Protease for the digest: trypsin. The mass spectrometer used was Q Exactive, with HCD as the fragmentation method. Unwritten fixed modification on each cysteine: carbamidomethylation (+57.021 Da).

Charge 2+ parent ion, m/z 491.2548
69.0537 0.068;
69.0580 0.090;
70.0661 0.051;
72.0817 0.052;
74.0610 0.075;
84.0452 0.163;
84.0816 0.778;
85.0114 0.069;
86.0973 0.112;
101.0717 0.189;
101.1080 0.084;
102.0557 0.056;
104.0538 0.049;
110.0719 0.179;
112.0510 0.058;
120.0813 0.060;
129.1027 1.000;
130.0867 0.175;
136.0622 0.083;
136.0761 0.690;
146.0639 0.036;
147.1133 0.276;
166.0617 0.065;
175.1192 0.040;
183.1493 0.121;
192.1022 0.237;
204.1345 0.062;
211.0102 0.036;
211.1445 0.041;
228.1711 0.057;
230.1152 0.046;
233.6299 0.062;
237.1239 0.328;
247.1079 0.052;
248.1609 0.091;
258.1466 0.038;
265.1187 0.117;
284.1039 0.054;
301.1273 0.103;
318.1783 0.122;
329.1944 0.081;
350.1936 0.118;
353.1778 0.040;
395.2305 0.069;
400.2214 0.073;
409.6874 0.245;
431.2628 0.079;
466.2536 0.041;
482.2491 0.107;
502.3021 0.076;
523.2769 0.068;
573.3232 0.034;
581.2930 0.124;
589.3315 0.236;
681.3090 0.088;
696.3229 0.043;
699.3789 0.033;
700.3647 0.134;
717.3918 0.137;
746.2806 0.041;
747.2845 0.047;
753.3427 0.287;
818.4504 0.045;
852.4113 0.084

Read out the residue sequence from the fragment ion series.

Taking the precursor at m/z 491.2548 with its charge of 2+, we get a neutral mass of 980.495 Da.

The y ladder begins at 19.018 (water plus a proton) and is read from the C-terminus:
y1 147.1133: +128.0955 = K
y2 204.1345: +57.0212 = G
y3 318.1783: +114.0438 = N
y4 431.2628: +113.0845 = L/I
y5 502.3021: +71.0393 = A
y6 589.3315: +87.0294 = S
y7 717.3918: +128.0603 = Q
End of the y ladder to MH+: 264.11 = a gap that may be T + Y (this step gives no order)

What the steps support is <gap 264.11>QSALNGK; they leave the rest open. L = Leu or Ile.

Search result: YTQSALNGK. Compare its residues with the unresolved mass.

264.11: YT, 264.111 by calculation
Its calculated mass is 980.493 Da, and the precursor gives 980.495.

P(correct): 99%
Interpreted peaks: 74.0610 [T immonium]; 84.0452 [Q-17 immonium]; 84.0816 [K-17 immonium]; 86.0973 [L/I immonium]; 101.0717 [Q immonium]; 101.1080 [K immonium]; 129.1027 [y1-18]; 130.0867 [y1-17]; 136.0761 [Y immonium]; 147.1133 [y1]; 204.1345 [y2]; 237.1239 [a2]; 247.1079 [b2-18]; 265.1187 [b2]; 318.1783 [y3]; 350.1936 [y7-18^2+]; 400.2214 [QSAL internal]; 431.2628 [y4]; 482.2491 [precursor-18^2+]; 502.3021 [y5]; 589.3315 [y6]; 699.3789 [y7-18]; 700.3647 [y7-17]; 717.3918 [y7]